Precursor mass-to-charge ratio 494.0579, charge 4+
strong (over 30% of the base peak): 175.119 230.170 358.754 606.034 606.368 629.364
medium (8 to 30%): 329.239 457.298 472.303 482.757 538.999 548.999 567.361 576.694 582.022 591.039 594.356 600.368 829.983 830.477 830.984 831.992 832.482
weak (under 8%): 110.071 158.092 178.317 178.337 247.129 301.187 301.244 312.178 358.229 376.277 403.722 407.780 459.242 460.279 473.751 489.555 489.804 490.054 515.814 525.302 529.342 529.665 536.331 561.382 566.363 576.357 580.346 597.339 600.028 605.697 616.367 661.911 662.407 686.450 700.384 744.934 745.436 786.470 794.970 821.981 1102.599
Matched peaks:
ion	m/z
y1 +R	175.119
y4^2+ +K(+229.16)LA	358.754
y7^2+ +QAD	515.814
y10^3+ +QK(+229.16)E	548.999
b1 +(+229.16)-V	329.239
b2 +Q	457.298
b3^2+ +K(+229.16)	407.780
b4^2+ +E	472.303
b5^2+ +Q	536.331
b7^2+ +AD	629.364
b8^3+ +K(+229.16)	538.999
b9^3+ +L	576.694
b10^3+ +A	600.368
y1-NH3	158.092
a1	301.244
precursor-H2O^4+	489.555
precursor-NH3^4+	489.804
cleaved tag	230.170
precursor-NH3^4+ isotope	490.054
Suggested sequence: (+229.16)-VQK(+229.16)EQADK(+229.16)LAR
Match confidence: near certain
PTMs: a TMT 6/10/11-plex tag on the N-terminus, a TMT 6/10/11-plex tag on K3 and a TMT 6/10/11-plex tag on K8
Monoisotopic mass: 1972.2038 Da
Precursor error: -0.7 ppm
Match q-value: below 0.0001
Stretches of unproven order: A6-D7

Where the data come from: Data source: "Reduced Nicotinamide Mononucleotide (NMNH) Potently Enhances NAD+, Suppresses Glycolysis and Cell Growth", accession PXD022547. The origin of the sample is Homo sapiens. Recorded for this sample: material: cultured cells. Digested with trypsin. MS/MS on Orbitrap Fusion Lumos, fragmentation by HCD.